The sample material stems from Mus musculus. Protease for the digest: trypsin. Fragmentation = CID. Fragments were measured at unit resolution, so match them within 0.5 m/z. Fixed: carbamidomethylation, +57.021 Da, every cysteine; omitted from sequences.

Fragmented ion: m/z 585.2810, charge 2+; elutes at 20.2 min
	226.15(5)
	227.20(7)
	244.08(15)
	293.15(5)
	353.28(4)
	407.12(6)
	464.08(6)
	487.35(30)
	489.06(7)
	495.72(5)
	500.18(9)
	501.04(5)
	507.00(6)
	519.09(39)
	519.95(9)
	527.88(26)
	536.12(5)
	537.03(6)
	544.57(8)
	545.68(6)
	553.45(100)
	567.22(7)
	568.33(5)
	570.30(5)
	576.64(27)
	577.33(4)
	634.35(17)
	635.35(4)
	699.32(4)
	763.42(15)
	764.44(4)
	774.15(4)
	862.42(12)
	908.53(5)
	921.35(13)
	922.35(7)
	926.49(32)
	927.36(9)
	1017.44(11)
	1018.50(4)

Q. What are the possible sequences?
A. DQYEK(+6.02)M(+15.99)AEK(+6.02)
Est. probability: 0.99

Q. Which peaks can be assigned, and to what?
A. 226.15 is b2-H2O+ | 227.20 is b2-NH3+ | 244.08 is b2+ | 353.28 is y3+ | 407.12 is b3+ | 500.18 is y4+ | 519.09 is b4-NH3+ or y8-H2O++ | 527.88 is y8++ | 536.12 is b4+ | 634.35 is y5+ | 635.35 is y5+ iso1 | 763.42 is y6+ | 764.44 is y6+ iso1 | 908.53 is y7-H2O+ | 926.49 is y7+ | 927.36 is y7+ iso1 | 1017.44 is b8+ | 1018.50 is b8+ iso1